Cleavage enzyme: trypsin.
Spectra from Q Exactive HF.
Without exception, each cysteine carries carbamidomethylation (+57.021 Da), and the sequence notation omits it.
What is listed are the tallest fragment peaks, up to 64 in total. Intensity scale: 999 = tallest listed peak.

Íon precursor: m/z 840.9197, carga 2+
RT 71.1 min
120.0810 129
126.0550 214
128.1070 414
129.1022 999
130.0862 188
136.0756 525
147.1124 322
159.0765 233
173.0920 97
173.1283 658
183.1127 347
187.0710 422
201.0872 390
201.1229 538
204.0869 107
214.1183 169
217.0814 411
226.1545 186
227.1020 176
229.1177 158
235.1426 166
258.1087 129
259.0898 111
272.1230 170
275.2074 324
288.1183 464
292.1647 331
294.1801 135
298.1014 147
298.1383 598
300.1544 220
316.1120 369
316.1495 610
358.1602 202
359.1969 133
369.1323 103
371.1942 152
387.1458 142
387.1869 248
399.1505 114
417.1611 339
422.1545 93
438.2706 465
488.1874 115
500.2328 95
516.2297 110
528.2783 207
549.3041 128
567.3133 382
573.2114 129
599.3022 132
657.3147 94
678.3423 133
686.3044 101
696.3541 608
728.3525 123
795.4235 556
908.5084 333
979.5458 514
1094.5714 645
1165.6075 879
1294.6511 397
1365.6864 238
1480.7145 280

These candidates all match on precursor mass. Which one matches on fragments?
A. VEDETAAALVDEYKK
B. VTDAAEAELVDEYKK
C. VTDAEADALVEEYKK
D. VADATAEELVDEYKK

The answer is C, VTDAEADALVEEYKK. b and y ion matches: 5 for A, 11 for B, 17 for C and 4 for D.

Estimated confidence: secure
What each peak is: 129.1022 -> y1-H2O, 1165.6075 -> y10, 173.1283 -> a2, 1094.5714 -> y9, 316.1495 -> b3, 696.3541 -> y5, 298.1383 -> b3-H2O, 795.4235 -> y6, 201.1229 -> b2, 136.0756 -> Imm-Y, 979.5458 -> y8, 438.2706 -> y3, 288.1183 -> internal TDA, 187.0710 -> internal DA, 217.0814 -> internal TD, 1294.6511 -> y11, 201.0872 -> internal AE, 567.3133 -> y4, 316.1120 -> internal DAE, 183.1127 -> b2-H2O, 417.1611 -> internal TDAE, 908.5084 -> y7, 292.1647 -> internal YK, 275.2074 -> y2, 147.1124 -> y1, 1480.7145 -> y13, 387.1869 -> b4, 1365.6864 -> y12, 159.0765 -> internal DA-CO, 300.1544 -> internal DAL, 358.1602 -> internal VEE, 130.0862 -> y1-NH3, 272.1230 -> internal AEA, 229.1177 -> internal VE, 371.1942 -> internal ADAL, 298.1014 -> internal DAE-H2O, 678.3423 -> y5-H2O, 258.1087 -> internal ADA, 549.3041 -> y4-H2O, 259.0898 -> internal EE, 516.2297 -> b5, 173.0920 -> internal AE-CO, 422.1545 -> internal EEY